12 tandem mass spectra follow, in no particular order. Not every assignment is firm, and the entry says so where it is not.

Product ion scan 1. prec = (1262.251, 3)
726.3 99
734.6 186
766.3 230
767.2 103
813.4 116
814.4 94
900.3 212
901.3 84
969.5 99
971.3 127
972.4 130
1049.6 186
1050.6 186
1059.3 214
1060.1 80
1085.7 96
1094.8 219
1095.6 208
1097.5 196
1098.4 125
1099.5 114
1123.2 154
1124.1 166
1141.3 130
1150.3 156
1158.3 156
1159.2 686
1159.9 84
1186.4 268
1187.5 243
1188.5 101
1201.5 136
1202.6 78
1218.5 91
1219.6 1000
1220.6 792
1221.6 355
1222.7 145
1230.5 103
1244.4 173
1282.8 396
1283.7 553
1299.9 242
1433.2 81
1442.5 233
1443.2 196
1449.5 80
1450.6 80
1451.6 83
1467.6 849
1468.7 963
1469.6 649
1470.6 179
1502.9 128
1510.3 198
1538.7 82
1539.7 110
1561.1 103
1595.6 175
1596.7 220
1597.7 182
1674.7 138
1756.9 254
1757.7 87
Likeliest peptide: [+304.2071]-SEGSTPADGLPGEAAEDDLAGAPALSQASSGTC[+45.9877]FPR isolated at M+2
Confidence: possible
Other candidates: [+304.2071]-SEGSTPADGLPGEAAEDDLAGAPALSQ[+0.9840]ASSGTC[+45.9877]FPR isolated at M+1, unlikely
The extra dalton could be deamidation or an isotope peak.
Ions assigned (first sequence):
  726.3 y6
  734.6 y14++
  766.3 b5
  767.2 b5 isotope
  813.4 y7
  900.3 y8
  901.3 y8 isotope
  971.3 y9
  1049.6 b8
  1059.3 b19++
  1085.7 b20-H2O++
  1094.8 b20++
  1123.2 b21++
  1141.3 y23++
  1186.4 y11
  1187.5 y11 isotope
  1201.5 b10-H2O
  1202.6 b10-H2O isotope
  1219.6 b10
  1220.6 b10 isotope
  1282.8 y26++
  1433.2 b28-H2O++
  1442.5 b28++
  1449.5 y14-H2O
  1450.6 y14-NH3
  1467.6 y14
  1468.7 y14 isotope
  1502.9 b13
  1538.7 y15
  1595.6 y16

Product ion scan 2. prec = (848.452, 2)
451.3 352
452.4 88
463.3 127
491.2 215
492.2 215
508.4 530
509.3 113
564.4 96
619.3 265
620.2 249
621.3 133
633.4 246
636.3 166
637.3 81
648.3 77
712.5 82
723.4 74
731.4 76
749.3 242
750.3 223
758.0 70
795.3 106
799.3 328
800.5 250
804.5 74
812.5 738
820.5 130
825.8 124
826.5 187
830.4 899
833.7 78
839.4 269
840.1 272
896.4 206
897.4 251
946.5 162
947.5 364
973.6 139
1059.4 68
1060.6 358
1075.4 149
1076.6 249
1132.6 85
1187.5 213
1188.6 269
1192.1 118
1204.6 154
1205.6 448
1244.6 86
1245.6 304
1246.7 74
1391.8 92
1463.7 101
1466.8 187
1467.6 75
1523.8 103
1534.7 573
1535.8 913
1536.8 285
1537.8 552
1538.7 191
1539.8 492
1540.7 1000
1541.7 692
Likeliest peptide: [+304.2071]-WEEFYQ[+0.9840]GK[+304.2071]
Confidence: possible
Other candidates: [+304.2071]-WEEFYQGK[+304.2071] isolated at M+1, unlikely
The extra dalton could be deamidation or an isotope peak.
Ions assigned (first sequence):
  451.3 y1
  452.4 y1 isotope
  463.3 a1
  491.2 b1
  508.4 y2
  509.3 y2 isotope
  619.3 y3-H2O
  731.4 b3-H2O
  749.3 b3
  839.4 parent-H2O++
  896.4 b4
  947.5 y5
  1076.6 y6
  1188.6 b6
  1205.6 y7
  1245.6 b7
  1246.7 b7 isotope

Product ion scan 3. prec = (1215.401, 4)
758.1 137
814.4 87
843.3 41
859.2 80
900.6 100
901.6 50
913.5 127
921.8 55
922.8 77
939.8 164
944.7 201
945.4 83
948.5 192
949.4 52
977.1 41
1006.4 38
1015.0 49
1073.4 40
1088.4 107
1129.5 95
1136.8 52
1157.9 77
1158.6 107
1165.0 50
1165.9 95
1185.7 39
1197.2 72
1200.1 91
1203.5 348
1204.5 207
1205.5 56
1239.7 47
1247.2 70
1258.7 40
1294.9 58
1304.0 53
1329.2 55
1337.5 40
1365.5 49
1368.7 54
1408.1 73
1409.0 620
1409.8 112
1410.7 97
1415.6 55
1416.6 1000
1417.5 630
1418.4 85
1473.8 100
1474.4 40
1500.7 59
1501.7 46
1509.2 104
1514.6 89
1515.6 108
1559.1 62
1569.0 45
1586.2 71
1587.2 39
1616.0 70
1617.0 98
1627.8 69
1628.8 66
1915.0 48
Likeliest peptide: unknown

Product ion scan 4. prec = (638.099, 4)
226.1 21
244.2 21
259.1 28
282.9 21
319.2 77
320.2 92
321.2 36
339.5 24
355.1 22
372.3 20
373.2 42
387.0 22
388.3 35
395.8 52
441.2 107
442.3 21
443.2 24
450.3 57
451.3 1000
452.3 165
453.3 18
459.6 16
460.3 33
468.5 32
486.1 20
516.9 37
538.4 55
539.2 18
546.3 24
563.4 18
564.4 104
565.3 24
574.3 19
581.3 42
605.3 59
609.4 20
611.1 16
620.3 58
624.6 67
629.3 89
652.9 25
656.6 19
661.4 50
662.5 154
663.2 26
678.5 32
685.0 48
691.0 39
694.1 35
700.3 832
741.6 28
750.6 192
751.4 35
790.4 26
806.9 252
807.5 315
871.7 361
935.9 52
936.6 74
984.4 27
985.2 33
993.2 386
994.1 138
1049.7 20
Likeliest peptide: [+304.2071]-QLTEEDGVHSVIEENIK[+304.2071] isolated at M+1
Confidence: probable
Other candidates: none found
Ions assigned:
  451.3 y1
  452.3 y1 isotope
  564.4 y2
  565.3 y2 isotope
  629.3 b3-H2O or y14-NH3+++
  661.4 y3-NH3
  678.5 y3
  750.6 b11++
  806.9 b12++
  807.5 y4
  871.7 b13++
  936.6 y5
  993.2 b15++

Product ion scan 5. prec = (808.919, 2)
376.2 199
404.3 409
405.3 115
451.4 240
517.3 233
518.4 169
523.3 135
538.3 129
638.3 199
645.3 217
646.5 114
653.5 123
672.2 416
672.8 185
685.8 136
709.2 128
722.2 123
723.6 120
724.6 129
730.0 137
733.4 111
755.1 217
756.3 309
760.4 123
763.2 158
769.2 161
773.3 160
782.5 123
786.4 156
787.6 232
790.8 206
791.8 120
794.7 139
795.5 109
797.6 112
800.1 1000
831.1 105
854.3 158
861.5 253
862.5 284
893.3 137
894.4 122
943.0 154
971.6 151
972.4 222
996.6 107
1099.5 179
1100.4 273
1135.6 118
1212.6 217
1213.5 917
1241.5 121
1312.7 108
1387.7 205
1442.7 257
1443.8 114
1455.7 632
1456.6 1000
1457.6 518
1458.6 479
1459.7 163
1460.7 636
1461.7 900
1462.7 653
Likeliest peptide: [+304.2071]-VLQSEFC[+45.9877]NAVR isolated at M+1
Confidence: unlikely
Other candidates: [+304.2071]-VLQ[+0.9840]SEFC[+45.9877]NAVR, unlikely
The extra dalton could be deamidation or an isotope peak.
Ions assigned (first sequence):
  376.2 a1
  404.3 b1
  405.3 b1 isotope
  517.3 b2
  645.3 b3
  755.1 y6
  861.5 b5
  971.6 y8
  1099.5 y9
  1212.6 y10

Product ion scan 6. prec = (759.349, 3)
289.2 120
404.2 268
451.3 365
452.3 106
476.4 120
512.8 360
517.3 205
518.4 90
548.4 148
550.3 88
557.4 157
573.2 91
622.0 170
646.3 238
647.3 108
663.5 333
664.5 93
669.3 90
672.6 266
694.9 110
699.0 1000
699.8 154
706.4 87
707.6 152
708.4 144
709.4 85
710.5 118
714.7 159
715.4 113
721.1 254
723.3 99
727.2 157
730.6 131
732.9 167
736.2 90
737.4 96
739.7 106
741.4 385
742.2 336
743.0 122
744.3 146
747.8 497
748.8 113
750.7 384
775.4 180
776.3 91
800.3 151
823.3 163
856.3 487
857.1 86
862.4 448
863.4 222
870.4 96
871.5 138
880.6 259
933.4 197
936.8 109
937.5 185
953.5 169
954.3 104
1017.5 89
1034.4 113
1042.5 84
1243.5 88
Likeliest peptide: [+304.2071]-TES[+79.9663]PATAAETASEELDNR
Confidence: probable
Other candidates: none found
Ions assigned:
  289.2 y2
  404.2 y3
  517.3 y4
  518.4 y4 isotope
  622.0 b9++
  646.3 y5
  647.3 y5 isotope
  663.5 b10-H2O++
  672.6 b10++
  699.0 b11-H2O++
  775.4 y6
  776.3 y6 isotope
  862.4 y7
  863.4 y7 isotope
  870.4 b5
  871.5 y16++ or b14-H2O++
  880.6 b14++
  933.4 y8
  953.5 b6-H2O
  954.3 b6-H2O isotope
  1017.5 y9-NH3
  1034.4 y9
  1042.5 b7

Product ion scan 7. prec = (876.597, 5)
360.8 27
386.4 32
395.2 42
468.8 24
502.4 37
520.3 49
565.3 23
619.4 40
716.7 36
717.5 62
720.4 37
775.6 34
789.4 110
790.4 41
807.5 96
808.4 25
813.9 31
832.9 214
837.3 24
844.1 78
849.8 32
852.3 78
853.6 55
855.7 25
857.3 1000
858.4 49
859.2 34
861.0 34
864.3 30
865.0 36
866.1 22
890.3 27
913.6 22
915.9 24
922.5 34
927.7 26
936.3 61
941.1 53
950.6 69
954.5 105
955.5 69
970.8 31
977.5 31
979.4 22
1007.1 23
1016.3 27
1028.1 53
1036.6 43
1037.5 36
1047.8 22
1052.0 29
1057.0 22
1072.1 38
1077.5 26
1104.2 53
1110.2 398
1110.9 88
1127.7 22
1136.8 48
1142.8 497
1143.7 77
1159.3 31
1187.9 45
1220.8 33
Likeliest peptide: [+304.2071]-QSVTSFPDADAFHHQVHDDDLLS[+79.9663]SSEEEC[+45.9877]K[+304.2071]DR
Confidence: possible
Other candidates: [+304.2071]-QSVTSFPDADAFHHQVHDDDLLSS[+79.9663]SEEEC[+45.9877]K[+304.2071]DR, unlikely; [+304.2071]-QSVTSFPDADAFHHQVHDDDLLSSS[+79.9663]EEEC[+45.9877]K[+304.2071]DR, unlikely
The fragments leave the site open.
Ions assigned (first sequence):
  520.3 b2
  619.4 b3
  720.4 b4
  789.4 b5-H2O
  807.5 b5
  808.4 b5 isotope
  857.3 parent-H3PO4^5
  954.5 b6
  955.5 b6 isotope
  1110.2 y25+++ or y26-H3PO4+++
  1142.8 y26+++

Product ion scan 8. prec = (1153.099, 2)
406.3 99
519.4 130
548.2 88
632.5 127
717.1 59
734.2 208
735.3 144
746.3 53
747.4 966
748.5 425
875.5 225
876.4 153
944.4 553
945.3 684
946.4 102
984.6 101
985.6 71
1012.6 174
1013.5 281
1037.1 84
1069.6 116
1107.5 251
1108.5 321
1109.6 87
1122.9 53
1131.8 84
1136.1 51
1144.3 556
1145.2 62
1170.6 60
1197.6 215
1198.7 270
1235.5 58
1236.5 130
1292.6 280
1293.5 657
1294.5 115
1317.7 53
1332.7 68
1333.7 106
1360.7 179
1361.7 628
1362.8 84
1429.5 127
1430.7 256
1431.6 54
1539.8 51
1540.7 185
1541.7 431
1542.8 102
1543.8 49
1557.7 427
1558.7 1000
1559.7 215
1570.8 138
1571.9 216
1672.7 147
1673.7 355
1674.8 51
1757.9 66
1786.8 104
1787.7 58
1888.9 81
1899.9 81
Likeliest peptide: [+304.2071]-TLLDQHGQYPIWMNQR isolated at M+1
Confidence: likely
Other candidates: [+304.2071]-TLLDQHGQ[+0.9840]YPIWMNQR, unlikely
The extra dalton could be deamidation or an isotope peak.
Ions assigned (first sequence):
  406.3 b1
  519.4 b2
  548.2 y4
  632.5 b3
  717.1 y5-NH3
  734.2 y5
  747.4 b4
  748.5 b4 isotope
  875.5 b5
  876.4 b5 isotope
  944.4 y7
  984.6 a6
  1012.6 b6
  1069.6 b7
  1107.5 y8
  1197.6 b8
  1235.5 y9
  1292.6 y10
  1332.7 a9
  1360.7 b9
  1429.5 y11
  1539.8 y12-H2O
  1540.7 y12-NH3
  1557.7 y12
  1570.8 b11
  1672.7 y13

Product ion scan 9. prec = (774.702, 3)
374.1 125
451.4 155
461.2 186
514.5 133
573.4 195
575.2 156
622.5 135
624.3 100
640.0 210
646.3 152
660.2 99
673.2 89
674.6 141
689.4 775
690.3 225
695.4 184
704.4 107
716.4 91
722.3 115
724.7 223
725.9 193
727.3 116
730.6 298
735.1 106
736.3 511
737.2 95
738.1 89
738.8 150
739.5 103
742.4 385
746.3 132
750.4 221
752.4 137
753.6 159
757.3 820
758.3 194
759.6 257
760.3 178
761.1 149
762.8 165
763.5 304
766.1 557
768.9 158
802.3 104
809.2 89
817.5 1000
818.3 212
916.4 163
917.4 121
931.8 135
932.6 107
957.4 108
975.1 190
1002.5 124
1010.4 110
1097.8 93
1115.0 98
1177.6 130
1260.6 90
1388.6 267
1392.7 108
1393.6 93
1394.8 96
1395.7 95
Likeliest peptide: [+304.2071]-LTS[+79.9663]TSTSDTQNINNSAQR
Confidence: unlikely
Other candidates: [+304.2071]-LTSTS[+79.9663]TSDTQNINNSAQR, unlikely; [+304.2071]-LT[+79.9663]STSTSDTQNINNSAQR, unlikely; [+304.2071]-LTST[+79.9663]STSDTQNINNSAQR, unlikely
The fragments leave the site open.
Ions assigned (first sequence):
  374.1 y3
  461.2 y4
  573.4 y10++
  575.2 y5
  640.0 b9++
  674.6 y12++
  689.4 y6
  690.3 y6 isotope
  724.7 y13++
  742.4 parent-H3PO4+++
  802.3 y7
  817.5 b12++
  916.4 y8
  917.4 y8 isotope
  931.8 b14++
  957.4 b6-H2O
  975.1 b15++
  1010.4 b16++
  1177.6 b8
  1260.6 y11
  1388.6 b10-H2O

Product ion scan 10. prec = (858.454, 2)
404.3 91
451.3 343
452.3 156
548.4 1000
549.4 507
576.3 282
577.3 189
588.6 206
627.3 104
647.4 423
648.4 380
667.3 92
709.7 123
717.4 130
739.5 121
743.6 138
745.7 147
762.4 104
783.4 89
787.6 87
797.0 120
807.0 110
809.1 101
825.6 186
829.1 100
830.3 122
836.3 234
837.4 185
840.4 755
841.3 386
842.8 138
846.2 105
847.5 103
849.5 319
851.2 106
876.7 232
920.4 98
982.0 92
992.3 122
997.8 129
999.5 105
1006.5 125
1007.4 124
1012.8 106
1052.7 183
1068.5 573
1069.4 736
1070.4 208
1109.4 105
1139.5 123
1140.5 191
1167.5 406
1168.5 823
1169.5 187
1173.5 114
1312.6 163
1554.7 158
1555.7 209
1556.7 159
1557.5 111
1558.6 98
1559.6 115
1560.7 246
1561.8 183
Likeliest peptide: [+304.2071]-GVDC[+45.9877]DIDVPK[+304.2071] isolated at M+1
Confidence: confident
Other candidates: none found
Ions assigned:
  451.3 y1
  548.4 y2 or a3
  576.3 b3
  647.4 y3
  762.4 y4
  840.4 b5
  841.3 b5 isotope
  1068.5 b7
  1139.5 y7
  1167.5 b8

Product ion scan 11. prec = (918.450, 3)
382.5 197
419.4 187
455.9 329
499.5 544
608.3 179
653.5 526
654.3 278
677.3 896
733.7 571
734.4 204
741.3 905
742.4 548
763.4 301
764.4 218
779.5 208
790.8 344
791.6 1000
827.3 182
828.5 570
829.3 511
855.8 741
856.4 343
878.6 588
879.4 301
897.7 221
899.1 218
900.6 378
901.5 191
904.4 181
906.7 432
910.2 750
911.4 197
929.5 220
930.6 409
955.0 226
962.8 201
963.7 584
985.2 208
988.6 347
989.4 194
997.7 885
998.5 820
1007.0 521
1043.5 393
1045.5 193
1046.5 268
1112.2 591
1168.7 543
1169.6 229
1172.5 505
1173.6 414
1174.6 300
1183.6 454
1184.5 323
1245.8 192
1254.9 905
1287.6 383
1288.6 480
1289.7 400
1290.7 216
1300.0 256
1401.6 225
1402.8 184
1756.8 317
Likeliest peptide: no peptide assigned

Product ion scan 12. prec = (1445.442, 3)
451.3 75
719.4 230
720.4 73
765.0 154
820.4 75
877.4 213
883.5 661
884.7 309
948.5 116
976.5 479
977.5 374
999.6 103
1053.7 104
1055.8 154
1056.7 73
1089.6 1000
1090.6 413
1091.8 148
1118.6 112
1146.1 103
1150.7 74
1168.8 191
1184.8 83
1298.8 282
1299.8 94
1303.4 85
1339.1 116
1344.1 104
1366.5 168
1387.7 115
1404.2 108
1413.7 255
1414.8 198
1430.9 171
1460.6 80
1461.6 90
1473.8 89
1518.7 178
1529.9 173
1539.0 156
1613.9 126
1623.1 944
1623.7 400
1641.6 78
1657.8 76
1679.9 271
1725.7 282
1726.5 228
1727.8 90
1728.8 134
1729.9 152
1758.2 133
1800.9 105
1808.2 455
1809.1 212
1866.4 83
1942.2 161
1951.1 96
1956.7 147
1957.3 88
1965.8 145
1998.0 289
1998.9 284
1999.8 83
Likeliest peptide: [+304.2071]-VTVDTGVIPASEEK[+304.2071]AETPTAAEDDNEGDK[+304.2071]K[+304.2071] isolated at M+1
Confidence: probable
Other candidates: [+304.2071]-VTVDTGVIPASEEK[+304.2071]AETPTAAEDDN[+0.9840]EGDK[+304.2071]K[+304.2071], unlikely
The extra dalton could be deamidation or an isotope peak.
Ions assigned (first sequence):
  451.3 y1
  719.4 b4
  720.4 b4 isotope
  765.0 y8++
  820.4 b5
  877.4 b6
  883.5 y2
  884.7 y2 isotope
  948.5 a7
  976.5 b7
  977.5 b7 isotope
  999.6 y13++
  1053.7 b15++
  1089.6 b8
  1090.6 b8 isotope
  1168.8 b17++
  1184.8 y5
  1298.8 y6
  1299.8 y6 isotope
  1303.4 b20++
  1339.1 b21++
  1366.5 y17++
  1413.7 y7
  1414.8 y7 isotope
  1430.9 y18++
  1460.6 b23++
  1473.8 b12
  1518.7 b24++
  1529.9 y20-H2O++
  1539.0 y20++
  1613.9 y22-H2O++
  1623.1 y22++
  1657.8 y9
  1725.7 b28++
  1728.8 y10
  1729.9 y10 isotope
  1808.2 y26++
  1942.2 b29++
  1956.7 y29-H2O++
  1965.8 y29++
  1998.0 y13
  1998.9 y13 isotope

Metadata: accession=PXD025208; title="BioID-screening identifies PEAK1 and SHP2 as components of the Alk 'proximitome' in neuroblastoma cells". The sample originates from Homo sapiens. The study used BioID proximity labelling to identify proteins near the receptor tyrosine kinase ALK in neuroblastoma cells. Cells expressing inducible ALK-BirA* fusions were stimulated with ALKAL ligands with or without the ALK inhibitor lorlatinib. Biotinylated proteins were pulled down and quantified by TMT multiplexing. Conditions of this sample: strain: neuroblastoma cell line expressing inducible ALK-BirA*; material: cells; extract: streptavidin pull-down of biotinylated proteins. Enzyme used for proteolysis: trypsin. Spectra were recorded on Orbitrap Fusion Lumos using CID fragmentation. MS2 resolution: low (0.5 m/z tolerance).